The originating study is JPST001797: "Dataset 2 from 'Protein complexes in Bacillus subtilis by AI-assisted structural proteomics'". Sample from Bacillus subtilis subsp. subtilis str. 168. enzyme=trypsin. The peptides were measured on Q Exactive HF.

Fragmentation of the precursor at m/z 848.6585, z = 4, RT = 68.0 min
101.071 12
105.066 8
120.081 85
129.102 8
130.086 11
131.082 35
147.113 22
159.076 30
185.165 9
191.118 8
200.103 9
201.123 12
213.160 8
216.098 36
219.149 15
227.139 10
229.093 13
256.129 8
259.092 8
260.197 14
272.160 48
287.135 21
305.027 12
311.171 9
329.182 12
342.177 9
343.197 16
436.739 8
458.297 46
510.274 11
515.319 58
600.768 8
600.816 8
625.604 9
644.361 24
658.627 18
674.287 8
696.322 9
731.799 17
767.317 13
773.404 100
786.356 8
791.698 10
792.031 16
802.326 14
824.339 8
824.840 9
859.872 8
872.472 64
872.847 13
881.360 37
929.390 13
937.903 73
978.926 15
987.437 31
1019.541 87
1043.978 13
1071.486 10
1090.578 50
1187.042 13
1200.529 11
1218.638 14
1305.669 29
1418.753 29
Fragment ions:
147.113 y1 +K
260.197 y2 +L
458.297 y4 +PT
515.319 y5 +G
644.361 y6 +E
159.076 b2 +SA
272.160 b3 +I
343.197 b4 +A
1071.486 b10
1200.529 b11 +E
600.768 b11^2
674.287 b12^2 +M(ox)
731.799 b13^2 +D
767.317 b14^2 +A
824.339 b15^2 +N
129.102 y1-H2O
130.086 y1-NH3
131.082 a2
256.129 GPT internal
287.135 SQA internal
311.171 ISQ-H2O internal
329.182 ISQ internal
101.071 Imm-Q
120.081 Imm-F
824.840 b15^2 isotope
Candidate: SAIANAEHNYEM(ox)DANKLVISQAFVDEGPTLK (90%)
Modifications: oxidation on M12; Monoisotopic mass: 3390.6402 Da; Share of listed intensity explained: 39%; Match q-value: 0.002; Protein match: Large ribosomal subunit protein uL22 (rplV, A0A8I1WFK2); Location: 53-83; Species: Bacillus subtilis; Precursor neutral mass: 3390.605 Da